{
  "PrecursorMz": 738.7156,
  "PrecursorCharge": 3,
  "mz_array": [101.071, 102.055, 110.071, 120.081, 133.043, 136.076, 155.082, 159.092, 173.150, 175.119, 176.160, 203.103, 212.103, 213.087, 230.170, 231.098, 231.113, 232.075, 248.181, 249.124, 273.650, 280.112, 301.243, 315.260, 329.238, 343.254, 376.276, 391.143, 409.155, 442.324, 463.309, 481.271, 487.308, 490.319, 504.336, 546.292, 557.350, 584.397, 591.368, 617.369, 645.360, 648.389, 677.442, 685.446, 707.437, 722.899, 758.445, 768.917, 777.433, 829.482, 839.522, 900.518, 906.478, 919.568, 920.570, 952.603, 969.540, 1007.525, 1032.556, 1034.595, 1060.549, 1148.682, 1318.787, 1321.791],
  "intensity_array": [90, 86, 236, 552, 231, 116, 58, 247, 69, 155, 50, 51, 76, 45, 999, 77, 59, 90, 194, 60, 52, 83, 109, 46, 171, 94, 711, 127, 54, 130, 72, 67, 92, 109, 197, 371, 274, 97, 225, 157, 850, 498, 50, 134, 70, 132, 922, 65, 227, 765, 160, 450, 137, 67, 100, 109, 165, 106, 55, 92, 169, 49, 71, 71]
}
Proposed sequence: [+229.1629]-GMQVLAAC[+57.0215]FTEEGSQK[+229.1629]
Probability: 99%
Modifications: a TMT 6/10/11-plex tag on the N-terminus, carbamidomethylation on C8 and a TMT 6/10/11-plex tag on K16 | Calculated monoisotopic mass: 2213.1226 Da | Mass error: +1.1 ppm | Intensity explained: 69% | Bonds covered: 13 of 15 | Protein: Short-chain dehydrogenase/reductase family 9C member 7 (SDR9C7, Q8NEX9) | Position in protein: 49-64 | Protein's organism: Homo sapiens | Measured neutral mass: 2213.125 Da | Residues the ladder does not order: G1-Q3
Peaks accounted for: y1 = 376.28; y2 = 504.34; y3 = 591.37; y4 = 648.39; y5 = 777.43; y6 = 906.48; y7 = 1007.53; b3 = 546.29; b4 = 645.36; b5 = 758.45; b6 = 829.48; b7 = 900.52; b8 = 1060.55; y2-NH3 = 487.31; a4 = 617.37; a8 = 1032.56; internal TE-CO = 203.10; internal TE-H2O = 213.09; internal TE = 231.10; internal FT-H2O = 231.11; internal AC[+57.0215] = 232.08; internal FT = 249.12; internal C[+57.0215]FT-H2O = 391.14; internal C[+57.0215]FT = 409.16; imm. Q = 101.07; imm. E = 102.06; imm. F = 120.08; imm. C(cam) = 133.04; intact tag = 230.17

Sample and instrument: The specimen is from Homo sapiens. Digestion enzyme: trypsin. What were the spectra measured on? Q Exactive HF-X. Multiply charged fragments may be listed at their singly charged m/z, since the data were charge-deconvoluted.